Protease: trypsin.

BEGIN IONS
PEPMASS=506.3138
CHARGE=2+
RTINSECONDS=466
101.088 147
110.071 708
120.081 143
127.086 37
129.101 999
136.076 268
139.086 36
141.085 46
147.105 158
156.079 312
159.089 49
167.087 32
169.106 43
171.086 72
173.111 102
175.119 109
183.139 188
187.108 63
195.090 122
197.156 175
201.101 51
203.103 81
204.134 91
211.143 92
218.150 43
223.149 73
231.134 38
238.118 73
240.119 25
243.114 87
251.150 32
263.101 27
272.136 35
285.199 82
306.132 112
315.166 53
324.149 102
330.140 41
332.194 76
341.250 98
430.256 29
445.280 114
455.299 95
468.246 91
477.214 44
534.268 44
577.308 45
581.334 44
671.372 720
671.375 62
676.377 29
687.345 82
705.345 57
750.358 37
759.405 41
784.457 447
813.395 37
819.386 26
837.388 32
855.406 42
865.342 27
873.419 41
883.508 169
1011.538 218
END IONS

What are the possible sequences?
- KVLPELQGK, high

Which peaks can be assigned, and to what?
y2+: 204.134
y3+: 332.194
y4+: 445.280
y6+: 671.372
y7+: 784.457
b3+: 341.250
y1-H2O+: 129.101
y2-NH3+: 187.108
y3-NH3+: 315.166
b2-NH3+: 211.143
internal PELQ: 468.246